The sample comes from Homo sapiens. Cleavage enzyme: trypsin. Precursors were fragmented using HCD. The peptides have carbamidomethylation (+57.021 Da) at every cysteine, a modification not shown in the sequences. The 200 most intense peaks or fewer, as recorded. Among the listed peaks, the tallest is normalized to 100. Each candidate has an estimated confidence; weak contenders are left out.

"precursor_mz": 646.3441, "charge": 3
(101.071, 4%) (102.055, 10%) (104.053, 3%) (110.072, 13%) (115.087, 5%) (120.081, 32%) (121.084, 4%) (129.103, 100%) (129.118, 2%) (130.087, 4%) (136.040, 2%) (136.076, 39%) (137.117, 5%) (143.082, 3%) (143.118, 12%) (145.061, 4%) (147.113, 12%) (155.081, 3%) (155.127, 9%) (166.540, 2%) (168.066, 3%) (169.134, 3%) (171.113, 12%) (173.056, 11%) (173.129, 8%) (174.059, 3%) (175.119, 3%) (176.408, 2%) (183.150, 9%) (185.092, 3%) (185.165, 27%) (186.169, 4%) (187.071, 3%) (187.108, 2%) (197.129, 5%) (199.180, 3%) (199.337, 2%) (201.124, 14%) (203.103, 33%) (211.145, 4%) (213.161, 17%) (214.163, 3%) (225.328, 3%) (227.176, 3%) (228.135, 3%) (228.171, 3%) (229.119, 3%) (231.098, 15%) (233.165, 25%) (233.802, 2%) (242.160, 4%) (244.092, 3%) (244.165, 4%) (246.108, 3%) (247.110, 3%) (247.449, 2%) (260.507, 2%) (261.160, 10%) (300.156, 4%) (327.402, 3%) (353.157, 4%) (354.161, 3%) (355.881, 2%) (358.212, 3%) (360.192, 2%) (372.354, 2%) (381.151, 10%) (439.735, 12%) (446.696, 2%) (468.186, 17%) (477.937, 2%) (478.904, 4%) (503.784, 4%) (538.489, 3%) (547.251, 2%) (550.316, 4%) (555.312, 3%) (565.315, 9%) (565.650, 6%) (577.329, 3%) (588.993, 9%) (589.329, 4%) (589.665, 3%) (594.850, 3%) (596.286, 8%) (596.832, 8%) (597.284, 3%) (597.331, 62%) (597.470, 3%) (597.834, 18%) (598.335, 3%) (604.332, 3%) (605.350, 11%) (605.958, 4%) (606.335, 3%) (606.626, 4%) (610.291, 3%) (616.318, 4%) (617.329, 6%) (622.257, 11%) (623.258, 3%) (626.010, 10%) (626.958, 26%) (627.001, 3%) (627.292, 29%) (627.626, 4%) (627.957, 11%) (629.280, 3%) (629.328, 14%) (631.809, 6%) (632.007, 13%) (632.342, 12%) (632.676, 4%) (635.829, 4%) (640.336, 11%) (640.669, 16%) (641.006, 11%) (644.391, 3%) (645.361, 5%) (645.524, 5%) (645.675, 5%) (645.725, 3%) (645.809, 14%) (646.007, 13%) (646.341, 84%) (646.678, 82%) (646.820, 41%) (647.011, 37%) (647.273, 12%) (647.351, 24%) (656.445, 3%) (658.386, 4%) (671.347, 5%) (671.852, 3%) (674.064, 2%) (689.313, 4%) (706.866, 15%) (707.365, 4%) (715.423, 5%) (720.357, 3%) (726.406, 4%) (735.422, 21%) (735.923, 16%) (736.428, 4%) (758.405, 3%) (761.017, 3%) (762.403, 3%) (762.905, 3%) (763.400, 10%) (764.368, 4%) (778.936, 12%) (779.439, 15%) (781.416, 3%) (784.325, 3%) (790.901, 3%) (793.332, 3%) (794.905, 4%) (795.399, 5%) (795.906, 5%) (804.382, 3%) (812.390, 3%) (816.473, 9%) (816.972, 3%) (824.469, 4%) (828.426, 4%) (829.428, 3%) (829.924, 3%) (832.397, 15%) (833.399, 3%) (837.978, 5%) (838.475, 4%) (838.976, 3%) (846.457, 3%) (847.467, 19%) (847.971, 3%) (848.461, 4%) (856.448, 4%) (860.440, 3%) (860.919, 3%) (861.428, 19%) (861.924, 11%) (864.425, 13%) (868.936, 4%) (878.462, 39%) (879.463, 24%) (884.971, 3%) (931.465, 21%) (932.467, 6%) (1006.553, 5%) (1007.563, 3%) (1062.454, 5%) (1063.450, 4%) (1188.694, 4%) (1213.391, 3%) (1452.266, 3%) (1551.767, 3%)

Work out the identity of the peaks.
129.103 y1-H2O, 646.341 precursor^3, 646.678 precursor^3 isotope, 878.462 y8, 647.011 precursor^3 2nd isotope, 120.081 Imm-F, 647.351 precursor^3 3rd isotope, 879.463 y8 isotope, 735.422 y14^2, 931.465 b9, 861.428 y8-NH3, 847.467 y16^2, 468.186 b4, 735.923 y14^2 isotope, 640.669 precursor-NH3^3, 779.439 y15^2 isotope, 832.397 b8, 110.072 Imm-H, 778.936 y15^2, 439.735 y8^2, 147.113 y1, 173.056 b1, 641.006 precursor-NH3^3 isotope, 622.257 b6, 640.336 precursor-H2O^3, 102.055 Imm-E, 763.400 y7-H2O, 381.151 b3, 565.315 y16^3, 588.993 y17^3, 565.650 y16^3 isotope, 932.467 b9 isotope, 1006.553 y9, 130.087 y1-NH3, 736.428 y14^2 2nd isotope, 121.084 Imm-F isotope, 503.784 y9^2, 353.157 a3, 589.329 y17^3 isotope, 145.061 a1, 658.386 y12^2, 244.092 b2, 623.258 b6 isotope, 833.399 b8 isotope, 1007.563 y9 isotope, 174.059 b1 isotope, 847.971 y16^2 isotope, 589.665 y17^3 2nd isotope, 228.171 y2-H2O, 781.416 y7

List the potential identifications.
- (carb)-EAHSPGPLVKPFETASVK, very high